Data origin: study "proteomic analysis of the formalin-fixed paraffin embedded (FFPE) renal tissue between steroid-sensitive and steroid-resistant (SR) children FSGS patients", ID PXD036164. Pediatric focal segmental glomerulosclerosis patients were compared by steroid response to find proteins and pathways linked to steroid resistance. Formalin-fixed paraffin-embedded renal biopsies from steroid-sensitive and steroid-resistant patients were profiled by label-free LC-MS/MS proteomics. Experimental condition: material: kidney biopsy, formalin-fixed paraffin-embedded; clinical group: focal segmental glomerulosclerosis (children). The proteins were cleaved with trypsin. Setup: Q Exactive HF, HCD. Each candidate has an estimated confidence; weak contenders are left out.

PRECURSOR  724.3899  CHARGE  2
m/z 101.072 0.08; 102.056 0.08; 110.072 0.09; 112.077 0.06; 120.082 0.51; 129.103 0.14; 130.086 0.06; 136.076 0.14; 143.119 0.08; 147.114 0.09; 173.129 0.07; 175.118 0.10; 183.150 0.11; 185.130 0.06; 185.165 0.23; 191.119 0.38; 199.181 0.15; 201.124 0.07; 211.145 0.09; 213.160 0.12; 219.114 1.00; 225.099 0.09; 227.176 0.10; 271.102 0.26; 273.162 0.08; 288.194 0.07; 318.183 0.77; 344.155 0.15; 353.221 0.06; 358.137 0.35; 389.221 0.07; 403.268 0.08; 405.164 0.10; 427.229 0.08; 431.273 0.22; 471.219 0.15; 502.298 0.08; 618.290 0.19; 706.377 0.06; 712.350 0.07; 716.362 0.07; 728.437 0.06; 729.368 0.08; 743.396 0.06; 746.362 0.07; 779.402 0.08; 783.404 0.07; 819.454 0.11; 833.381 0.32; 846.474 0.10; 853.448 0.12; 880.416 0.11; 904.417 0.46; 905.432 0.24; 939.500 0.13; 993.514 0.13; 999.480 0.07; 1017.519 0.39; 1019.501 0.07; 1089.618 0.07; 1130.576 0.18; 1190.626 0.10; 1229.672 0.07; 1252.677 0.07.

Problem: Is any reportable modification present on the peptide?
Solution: The answer is no.

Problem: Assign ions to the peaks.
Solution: 101.072 = imm. Q; 110.072 = imm. H; 120.082 = imm. F; 173.129 = int LS-CO; 185.130 = int LA; 185.165 = int VI-CO; 191.119 = a2; 199.181 = int IL-CO; 201.124 = int LS; 213.160 = int VI; 219.114 = b2; 225.099 = int SH; 227.176 = int IL; 271.102 = y2; 318.183 = b3; 358.137 = y3; 389.221 = int QFL; 431.273 = b4; 471.219 = y4; 618.290 = y5; 746.362 = y6; 833.381 = y7; 904.417 = y8; 999.480 = y9-H2O; 1017.519 = y9; 1130.576 = y10; 1229.672 = y11

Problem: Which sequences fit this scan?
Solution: AFVILASQFLSHD (confident)